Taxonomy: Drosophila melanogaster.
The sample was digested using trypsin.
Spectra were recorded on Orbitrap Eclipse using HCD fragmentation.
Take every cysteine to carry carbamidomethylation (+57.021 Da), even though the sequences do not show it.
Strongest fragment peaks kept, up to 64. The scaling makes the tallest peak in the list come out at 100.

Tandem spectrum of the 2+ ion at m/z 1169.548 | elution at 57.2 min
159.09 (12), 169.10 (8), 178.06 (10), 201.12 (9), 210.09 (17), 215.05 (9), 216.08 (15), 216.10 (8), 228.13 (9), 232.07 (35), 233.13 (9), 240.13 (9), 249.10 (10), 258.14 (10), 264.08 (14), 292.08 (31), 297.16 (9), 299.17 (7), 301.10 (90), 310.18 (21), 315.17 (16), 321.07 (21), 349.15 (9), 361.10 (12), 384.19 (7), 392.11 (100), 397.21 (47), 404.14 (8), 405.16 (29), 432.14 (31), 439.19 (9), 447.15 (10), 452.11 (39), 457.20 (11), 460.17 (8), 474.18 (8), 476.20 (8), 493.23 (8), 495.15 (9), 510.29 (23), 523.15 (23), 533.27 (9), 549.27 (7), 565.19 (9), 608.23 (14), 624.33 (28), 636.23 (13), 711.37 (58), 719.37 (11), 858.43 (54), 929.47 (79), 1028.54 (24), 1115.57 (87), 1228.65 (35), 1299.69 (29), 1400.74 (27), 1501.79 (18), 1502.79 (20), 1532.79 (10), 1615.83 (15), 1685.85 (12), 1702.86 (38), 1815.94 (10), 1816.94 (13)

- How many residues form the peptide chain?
  21 residues.

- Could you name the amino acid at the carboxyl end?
  Lysine, i.e. K.

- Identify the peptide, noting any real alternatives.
  ACCMLSNTTAISVAFSNLSYK
P(correct): 99%

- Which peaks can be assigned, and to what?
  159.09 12 unassigned
169.10 8 unassigned
178.06 10 unassigned
201.12 9 int(LS)
210.09 17 unassigned
215.05 9 unassigned
216.08 15 unassigned
216.10 8 int(NT)
228.13 9 int(NL)
232.07 35 b2
233.13 9 unassigned
240.13 9 int(SVA-H2O)
249.10 10 unassigned
258.14 10 int(SVA)
264.08 14 int(CM-CO)
292.08 31 int(CM)
297.16 9 int(LSN-H2O)
299.17 7 unassigned
301.10 90 unassigned
310.18 21 y2
315.17 16 int(LSN)
321.07 21 int(CC)
349.15 9 int(FSN)
361.10 12 unassigned
384.19 7 unassigned
392.11 100 b3
397.21 47 y3
404.14 8 unassigned
405.16 29 int(CML)
432.14 31 unassigned
439.19 9 unassigned
447.15 10 unassigned
452.11 39 int(CCM)
457.20 11 unassigned
460.17 8 unassigned
474.18 8 unassigned
476.20 8 unassigned
493.23 8 unassigned
495.15 9 a4
510.29 23 y4
523.15 23 b4
533.27 9 unassigned
549.27 7 unassigned
565.19 9 int(CCML)
608.23 14 a5
624.33 28 y5
636.23 13 b5
711.37 58 y6
719.37 11 unassigned
858.43 54 y7
929.47 79 y8
1028.54 24 y9
1115.57 87 y10
1228.65 35 y11
1299.69 29 y12
1400.74 27 y13
1501.79 18 y14
1502.79 20 y14 iso1
1532.79 10 unassigned
1615.83 15 y15
1685.85 12 y16-NH3
1702.86 38 y16
1815.94 10 y17
1816.94 13 y17 iso1

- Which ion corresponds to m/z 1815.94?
  The peak at m/z 1815.94 belongs to y17, i.e. the last 17 residues (LSNTTAISVAFSNLSYK), charge 1+.

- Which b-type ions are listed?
  b2, b3, b4 and b5.

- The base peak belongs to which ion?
  m/z 392.11: b3, the first 3 residues (ACC), charge 1+.

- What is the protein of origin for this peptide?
  Tubulin alpha-4 chain (alphaTub67C, P06606), residues 385 to 405.